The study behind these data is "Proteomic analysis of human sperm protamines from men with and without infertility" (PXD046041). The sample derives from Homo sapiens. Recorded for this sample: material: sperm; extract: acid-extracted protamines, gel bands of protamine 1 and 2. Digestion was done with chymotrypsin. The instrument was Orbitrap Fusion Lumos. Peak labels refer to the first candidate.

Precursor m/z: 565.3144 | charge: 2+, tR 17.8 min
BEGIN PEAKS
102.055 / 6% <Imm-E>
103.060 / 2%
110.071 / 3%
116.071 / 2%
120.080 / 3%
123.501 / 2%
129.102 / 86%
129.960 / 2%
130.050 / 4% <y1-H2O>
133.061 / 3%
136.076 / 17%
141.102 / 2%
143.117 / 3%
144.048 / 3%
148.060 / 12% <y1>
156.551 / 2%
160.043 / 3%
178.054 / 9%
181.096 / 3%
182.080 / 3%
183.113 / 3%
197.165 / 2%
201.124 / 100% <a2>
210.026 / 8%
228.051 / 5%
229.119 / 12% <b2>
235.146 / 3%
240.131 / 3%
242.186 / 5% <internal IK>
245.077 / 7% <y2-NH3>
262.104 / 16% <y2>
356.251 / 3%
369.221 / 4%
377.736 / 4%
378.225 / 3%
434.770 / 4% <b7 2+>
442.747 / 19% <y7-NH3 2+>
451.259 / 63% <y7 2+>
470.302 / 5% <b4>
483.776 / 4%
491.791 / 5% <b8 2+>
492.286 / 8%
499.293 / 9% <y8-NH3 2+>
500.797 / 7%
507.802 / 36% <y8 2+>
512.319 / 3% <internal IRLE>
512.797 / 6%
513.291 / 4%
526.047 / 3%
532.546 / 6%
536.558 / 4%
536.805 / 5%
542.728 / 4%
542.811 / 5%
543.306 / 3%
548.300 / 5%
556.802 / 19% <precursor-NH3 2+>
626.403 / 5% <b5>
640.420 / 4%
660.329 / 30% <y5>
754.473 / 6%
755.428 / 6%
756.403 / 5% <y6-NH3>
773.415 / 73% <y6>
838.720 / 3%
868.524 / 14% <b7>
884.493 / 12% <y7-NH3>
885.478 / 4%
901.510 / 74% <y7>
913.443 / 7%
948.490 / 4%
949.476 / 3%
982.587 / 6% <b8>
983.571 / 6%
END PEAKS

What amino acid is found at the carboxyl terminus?
The residue is glutamate (E).

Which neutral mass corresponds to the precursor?
Computed: 1128.614 Da. Method: (m/z − 1.00728) × 2.

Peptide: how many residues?
Number of residues: 9.

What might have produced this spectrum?
DIKIRLENE (firm, 99%)